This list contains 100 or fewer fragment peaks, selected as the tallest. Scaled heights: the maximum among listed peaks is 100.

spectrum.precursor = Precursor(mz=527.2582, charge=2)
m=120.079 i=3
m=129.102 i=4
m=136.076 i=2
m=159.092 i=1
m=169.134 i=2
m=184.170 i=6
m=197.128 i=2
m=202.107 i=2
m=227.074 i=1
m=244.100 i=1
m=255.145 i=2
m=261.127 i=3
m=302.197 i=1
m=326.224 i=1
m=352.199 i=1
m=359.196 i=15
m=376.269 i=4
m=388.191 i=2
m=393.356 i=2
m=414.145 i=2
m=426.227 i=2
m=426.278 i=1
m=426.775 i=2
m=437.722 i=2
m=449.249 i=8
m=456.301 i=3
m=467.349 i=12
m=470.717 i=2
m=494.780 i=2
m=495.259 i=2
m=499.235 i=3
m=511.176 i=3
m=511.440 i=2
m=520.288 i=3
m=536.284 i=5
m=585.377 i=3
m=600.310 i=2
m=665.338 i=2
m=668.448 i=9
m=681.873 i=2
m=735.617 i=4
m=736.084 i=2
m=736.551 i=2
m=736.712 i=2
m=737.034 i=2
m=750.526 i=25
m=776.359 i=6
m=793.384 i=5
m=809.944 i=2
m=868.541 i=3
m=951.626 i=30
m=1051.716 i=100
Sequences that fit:
1. LM[Oxidation]QESPPHV	90%
Molecular formula: C45H72N12O15S; Precursor error: +5.5 ppm; Matched intensity: 12%; Bond coverage: 6 of 8; Source protein: DNA topoisomerase 2-binding protein 1 (TOPBP1, Q92547); Precursor neutral mass: 1052.502 Da; Order not fixed by the main ion series: Q3-E4, H8-V9
Ion assignments:
| m/z | ion |
|---|---|
| 449.249 | y4 |
| 776.359 | y7-NH3 |
| 536.284 | y5 |
| 793.384 | y7 |
| 261.127 | b2 |
| 197.128 | b2-CH4SO |
| 388.191 | y7-H2O 2+ |
| 495.259 | parent-CH4SO 2+ |
| 255.145 | y2 |
| 470.717 | y8 2+ |
| 352.199 | y3 |

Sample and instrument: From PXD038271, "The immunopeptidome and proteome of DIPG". The biological source of the sample is Homo sapiens. Sample conditions: strain: SU-DIPG35; material: cultured cells; health: diffuse intrinsic pontine glioma; medium: tumor stem medium; extract: HLA-A2 peptide pull-down (BB7.2); method: Q Exactive Plus, nanoLC-MS/MS DDA. No protease was added before measurement.